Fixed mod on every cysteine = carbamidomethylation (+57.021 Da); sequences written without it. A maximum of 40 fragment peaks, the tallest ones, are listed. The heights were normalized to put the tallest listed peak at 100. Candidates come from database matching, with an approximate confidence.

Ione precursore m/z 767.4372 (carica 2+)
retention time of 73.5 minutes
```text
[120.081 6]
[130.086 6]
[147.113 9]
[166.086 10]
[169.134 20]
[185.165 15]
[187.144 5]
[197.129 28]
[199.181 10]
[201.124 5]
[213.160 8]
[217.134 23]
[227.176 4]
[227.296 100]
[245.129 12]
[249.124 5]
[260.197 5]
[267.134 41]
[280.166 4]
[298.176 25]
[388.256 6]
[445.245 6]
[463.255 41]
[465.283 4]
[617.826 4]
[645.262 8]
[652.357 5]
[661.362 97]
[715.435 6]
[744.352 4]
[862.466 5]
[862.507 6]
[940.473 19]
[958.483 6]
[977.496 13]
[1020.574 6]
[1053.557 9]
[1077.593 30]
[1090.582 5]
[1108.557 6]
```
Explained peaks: 147.113 -> y1, 260.197 -> y2, 388.256 -> y3, 715.435 -> y6, 862.507 -> y7, 1020.574 -> y9, 1077.593 -> y10, 661.362 -> y12++, 213.160 -> b2, 130.086 -> y1-NH3, 652.357 -> y12-H2O++, 185.165 -> a2, 120.081 -> immonium F
Peptide matches:
#1 VLPFGGTFDLVQLK - 99%
Calculated mass: 1532.8603 Da
Source protein: 5'-nucleotidase (NT5E, P21589)
Protein positions: 414-427
Measured neutral mass: 1532.860 Da

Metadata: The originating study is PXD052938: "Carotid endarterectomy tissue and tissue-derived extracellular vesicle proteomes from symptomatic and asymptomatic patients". Biological source: Homo sapiens. The peptides result from digestion with trypsin. The fragmentation method was HCD, and the measurements were made on Orbitrap Exploris 480.